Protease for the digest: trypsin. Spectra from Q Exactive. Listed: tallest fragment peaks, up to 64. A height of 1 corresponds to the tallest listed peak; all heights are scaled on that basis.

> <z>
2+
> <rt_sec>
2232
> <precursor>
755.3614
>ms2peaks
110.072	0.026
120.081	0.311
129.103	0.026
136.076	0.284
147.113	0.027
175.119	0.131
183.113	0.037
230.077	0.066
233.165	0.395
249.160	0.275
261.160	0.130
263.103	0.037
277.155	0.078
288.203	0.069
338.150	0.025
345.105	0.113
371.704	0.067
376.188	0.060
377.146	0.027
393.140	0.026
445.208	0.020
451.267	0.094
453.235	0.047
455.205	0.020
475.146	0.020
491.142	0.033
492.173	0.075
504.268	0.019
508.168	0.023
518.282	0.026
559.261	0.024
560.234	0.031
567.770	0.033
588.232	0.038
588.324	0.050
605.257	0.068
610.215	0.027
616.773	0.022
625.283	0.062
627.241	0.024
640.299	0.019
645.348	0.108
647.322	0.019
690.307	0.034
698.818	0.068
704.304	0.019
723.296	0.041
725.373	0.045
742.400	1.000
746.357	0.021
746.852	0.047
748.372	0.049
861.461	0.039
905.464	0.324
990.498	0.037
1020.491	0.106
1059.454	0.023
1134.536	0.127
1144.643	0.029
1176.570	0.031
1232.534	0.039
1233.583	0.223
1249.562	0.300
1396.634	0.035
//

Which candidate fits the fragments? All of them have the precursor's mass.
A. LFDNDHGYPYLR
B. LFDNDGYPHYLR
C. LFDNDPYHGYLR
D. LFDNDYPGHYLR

Answer: D (LFDNDYPGHYLR). Looking at matched b and y ions, we get 16 for A, 17 for B, 17 for C and 20 for D.

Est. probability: 99%
Annotated peaks:
Imm-H	110.072
Imm-F	120.081
Imm-Y	136.076
y1	175.119
int(DN)	230.077
a2	233.165
b2	261.160
int(FD)	263.103
y2	288.203
int(DND)	345.105
y6++	371.704
b3	376.188
int(FDN)	377.146
int(NDY)	393.140
y3	451.267
y7++	453.235
int(YPGH)	455.205
int(FDND)	492.173
int(DNDY)	508.168
y9-NH3++	559.261
y9++	567.770
b5-NH3	588.232
y4	588.324
b5	605.257
y10-NH3++	616.773
y10++	625.283
y5	645.348
y11-NH3++	690.307
y11++	698.818
y6-NH3	725.373
y6	742.400
precursor-H2O++	746.357
precursor-NH3++	746.852
y7	905.464
y8	1020.491
b9	1059.454
y9	1134.536
y10-NH3	1232.534
y10	1249.562
y11	1396.634
Looks chimeric with: YLGGEELTEEEIK/2 at m/z 755.37, with y1 147.113, b2 277.155, y4 518.282, y5 647.322, y6 748.372, y7 861.461, y8 990.498, y10 1176.570, y11 1233.583